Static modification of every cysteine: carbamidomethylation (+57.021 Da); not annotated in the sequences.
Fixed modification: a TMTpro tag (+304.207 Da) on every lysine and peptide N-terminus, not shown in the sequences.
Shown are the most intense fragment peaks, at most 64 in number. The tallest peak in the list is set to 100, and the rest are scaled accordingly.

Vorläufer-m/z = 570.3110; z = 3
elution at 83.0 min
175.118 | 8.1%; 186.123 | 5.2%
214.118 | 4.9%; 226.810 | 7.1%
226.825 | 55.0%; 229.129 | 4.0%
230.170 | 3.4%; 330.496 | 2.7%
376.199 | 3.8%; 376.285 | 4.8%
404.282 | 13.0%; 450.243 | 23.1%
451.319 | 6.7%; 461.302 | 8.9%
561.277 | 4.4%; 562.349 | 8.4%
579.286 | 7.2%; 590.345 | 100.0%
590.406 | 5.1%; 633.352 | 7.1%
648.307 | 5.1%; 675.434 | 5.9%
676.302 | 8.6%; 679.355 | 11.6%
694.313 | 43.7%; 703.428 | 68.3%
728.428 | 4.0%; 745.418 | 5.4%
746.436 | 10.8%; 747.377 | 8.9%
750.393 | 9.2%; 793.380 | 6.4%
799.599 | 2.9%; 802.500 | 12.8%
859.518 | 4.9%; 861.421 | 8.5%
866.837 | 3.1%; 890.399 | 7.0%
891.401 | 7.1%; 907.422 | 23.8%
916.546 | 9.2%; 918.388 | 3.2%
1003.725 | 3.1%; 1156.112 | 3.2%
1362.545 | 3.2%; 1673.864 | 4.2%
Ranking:
1. VGELVNVS(+27.99)EGFAR	90%
Modifications: formylation on S8
Molecular formula: C69[13C]7H122N18[15N]2O24
Monoisotopic mass: 1707.9116 Da
Error: -0.3 ppm
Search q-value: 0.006
Organism: Bdellovibrio bacteriovorus
Interpreted peaks: y1 at 175.118, internal VN-CO at 186.123, internal VN at 214.118, y2-NH3 at 229.129, y3-NH3 at 376.199, a1 at 376.285, b1 at 404.282, y4 at 450.243, b2 at 461.302, y5-H2O at 561.277, a3 at 562.349, y5 at 579.286, b3 at 590.345, a4 at 675.434, y6-H2O at 676.302, y6 at 694.313, b4 at 703.428, y7 at 793.380, b5 at 802.500, y8-NH3 at 890.399, y8-NH3+i at 891.401, y8 at 907.422, b6 at 916.546

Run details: Digestion enzyme: trypsin. Analysis was carried out on Orbitrap Fusion Lumos.